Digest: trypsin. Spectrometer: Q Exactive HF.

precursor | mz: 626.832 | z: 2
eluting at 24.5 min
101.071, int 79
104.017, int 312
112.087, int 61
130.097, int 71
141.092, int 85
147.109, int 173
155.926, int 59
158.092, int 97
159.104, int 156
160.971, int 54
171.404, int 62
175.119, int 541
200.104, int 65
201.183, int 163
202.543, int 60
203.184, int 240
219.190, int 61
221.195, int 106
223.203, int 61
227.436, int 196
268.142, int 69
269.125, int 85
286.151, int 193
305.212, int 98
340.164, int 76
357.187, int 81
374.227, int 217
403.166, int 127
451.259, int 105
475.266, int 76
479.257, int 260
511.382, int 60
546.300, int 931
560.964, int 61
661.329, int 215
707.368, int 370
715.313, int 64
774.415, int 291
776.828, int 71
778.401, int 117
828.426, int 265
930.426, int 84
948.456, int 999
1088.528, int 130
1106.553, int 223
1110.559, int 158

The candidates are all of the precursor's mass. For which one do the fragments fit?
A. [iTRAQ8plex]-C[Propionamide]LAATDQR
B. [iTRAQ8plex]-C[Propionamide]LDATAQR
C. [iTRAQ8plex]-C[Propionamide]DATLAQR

B, [iTRAQ8plex]-C[Propionamide]LDATAQR.

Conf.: 0.90
Interpreted peaks: y5 546.300; y1 175.119; b3 707.368; y7 774.415; b1 479.257; y6 661.329; y2-NH3 286.151; b4 778.401; a1 451.259; intact tag 305.212; y1-NH3 158.092; y3-NH3 357.187; imm Q 101.071; y4 475.266; AQ internal 200.104; imm R-NH3 112.087